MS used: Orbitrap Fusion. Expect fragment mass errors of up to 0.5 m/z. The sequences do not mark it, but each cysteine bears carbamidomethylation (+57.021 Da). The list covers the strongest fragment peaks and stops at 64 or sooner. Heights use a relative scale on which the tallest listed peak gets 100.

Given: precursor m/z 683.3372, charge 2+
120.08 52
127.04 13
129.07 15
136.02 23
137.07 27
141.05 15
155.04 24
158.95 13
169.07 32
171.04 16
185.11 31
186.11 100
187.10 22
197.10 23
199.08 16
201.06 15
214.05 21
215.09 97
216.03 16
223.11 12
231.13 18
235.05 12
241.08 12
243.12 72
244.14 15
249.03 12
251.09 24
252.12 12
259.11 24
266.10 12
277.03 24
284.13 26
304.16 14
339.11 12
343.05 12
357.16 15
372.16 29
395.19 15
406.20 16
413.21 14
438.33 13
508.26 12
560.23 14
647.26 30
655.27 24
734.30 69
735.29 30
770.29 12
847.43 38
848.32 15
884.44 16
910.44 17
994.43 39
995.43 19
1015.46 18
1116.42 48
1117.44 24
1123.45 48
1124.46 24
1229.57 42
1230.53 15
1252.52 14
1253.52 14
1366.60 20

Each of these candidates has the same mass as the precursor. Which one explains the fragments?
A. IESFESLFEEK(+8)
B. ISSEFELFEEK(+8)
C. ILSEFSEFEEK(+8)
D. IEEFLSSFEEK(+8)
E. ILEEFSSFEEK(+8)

Answer: D, IEEFLSSFEEK(+8).

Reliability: secure
Ion assignments:
155.04 → y1+
284.13 → y2+
413.21 → y3+
560.23 → y4+
647.26 → y5+
734.30 → y6+
847.43 → y7+
994.43 → y8+
1123.45 → y9+
1252.52 → y10+
243.12 → b2+
372.16 → b3+
137.07 → y1-H2O+
266.10 → y2-H2O+
395.19 → y3-H2O+
215.09 → a2+
120.08 → imm. F
735.29 → y6+ isotope
848.32 → y7+ isotope
995.43 → y8+ isotope
1124.46 → y9+ isotope
1253.52 → y10+ isotope